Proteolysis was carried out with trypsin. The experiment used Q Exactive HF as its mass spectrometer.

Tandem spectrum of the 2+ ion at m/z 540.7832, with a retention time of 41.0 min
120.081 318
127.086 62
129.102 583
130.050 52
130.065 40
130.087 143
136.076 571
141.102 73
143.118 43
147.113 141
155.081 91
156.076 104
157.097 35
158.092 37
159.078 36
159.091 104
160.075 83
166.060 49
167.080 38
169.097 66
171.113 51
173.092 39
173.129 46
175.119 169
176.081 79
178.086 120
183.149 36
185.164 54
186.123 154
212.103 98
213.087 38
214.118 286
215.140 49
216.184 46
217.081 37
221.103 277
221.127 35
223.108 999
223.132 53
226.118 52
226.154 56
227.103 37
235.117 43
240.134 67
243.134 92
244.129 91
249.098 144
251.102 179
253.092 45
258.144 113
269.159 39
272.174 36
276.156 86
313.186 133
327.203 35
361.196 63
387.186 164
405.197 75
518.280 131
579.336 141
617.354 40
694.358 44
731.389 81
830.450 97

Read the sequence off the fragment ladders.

The 2+ precursor at m/z 540.7832 corresponds to a neutral mass of 1079.552 Da.

y ladder as read from the C-terminus, with water plus a proton (19.018) as the base:
y1 147.113: +128.095 = K
y2 276.156: +129.043 = E
y3 405.197: +129.041 = E
y4 518.280: +113.083 = L/I
y5 617.354: +99.074 = V
y6 731.389: +114.035 = N
y7 830.450: +99.061 = V
Remaining mass between the last y ion and MH+: 250.11 = a gap (could be S + Y, in either order)

Putting the steps together: <gap 250.11>VNVLEEK. This is not a full sequence. Leu and Ile weigh the same, so both are written L.

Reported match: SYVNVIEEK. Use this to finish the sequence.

250.11: SY, 250.095 by calculation
Its calculated mass is 1079.550 Da, and the precursor gives 1079.552.

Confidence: almost certain
Peak identities:
129.102  y1-H2O
130.087  y1-NH3
136.076  Y immonium
147.113  y1
223.108  a2
251.102  b2
258.144  y2-H2O
276.156  y2
313.186  internal VNV
327.203  internal NVI
387.186  y3-H2O
405.197  y3
518.280  y4
617.354  y5
731.389  y6
830.450  y7